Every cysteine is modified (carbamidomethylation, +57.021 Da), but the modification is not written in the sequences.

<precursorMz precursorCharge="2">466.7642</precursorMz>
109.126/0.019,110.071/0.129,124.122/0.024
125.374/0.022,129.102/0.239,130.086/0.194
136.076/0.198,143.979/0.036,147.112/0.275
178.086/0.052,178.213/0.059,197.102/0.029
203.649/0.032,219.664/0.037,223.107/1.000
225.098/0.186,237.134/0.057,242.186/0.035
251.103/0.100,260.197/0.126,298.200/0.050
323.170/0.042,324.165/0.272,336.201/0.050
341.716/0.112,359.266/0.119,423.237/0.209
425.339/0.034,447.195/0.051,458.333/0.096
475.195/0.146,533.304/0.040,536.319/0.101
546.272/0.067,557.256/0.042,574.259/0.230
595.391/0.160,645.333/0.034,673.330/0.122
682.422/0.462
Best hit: SYSHVVLK (99%)
Formula: C43H69N11O12
Calculated monoisotopic mass: 931.5127 Da
Mass error: +1.2 ppm
Bond coverage: 6 of 7
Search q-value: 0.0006
Precursor neutral mass: 931.514 Da
Identified fragments: {"a(2)+": 223.107, "y(6)+": 682.422, "y(1)+": 147.112, "int(SHV)": 324.165, "y(1)-H2O+": 129.102, "b(5)+": 574.259, "int(SHVV)": 423.237, "Y immonium": 136.076, "y(1)-NH3+": 130.086, "int(SH)": 225.098, "y(5)+": 595.391, "b(4)+": 475.195, "H immonium": 110.071, "y(2)+": 260.197, "b(6)+": 673.330, "y(3)+": 359.266, "y(6)++": 341.716, "b(2)+": 251.103, "y(4)+": 458.333, "int(HV)": 237.134, "a(4)+": 447.195, "y(5)++": 298.200, "int(HVV)": 336.201, "y(2)-H2O+": 242.186, "a(6)+": 645.333, "int(SH-CO)": 197.102}

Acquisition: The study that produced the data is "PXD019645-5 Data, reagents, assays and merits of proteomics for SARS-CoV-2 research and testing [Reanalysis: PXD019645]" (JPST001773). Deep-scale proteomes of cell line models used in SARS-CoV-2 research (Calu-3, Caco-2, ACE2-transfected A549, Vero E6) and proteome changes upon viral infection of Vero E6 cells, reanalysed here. The digest was prepared with trypsin. Spectra from Orbitrap Fusion Lumos.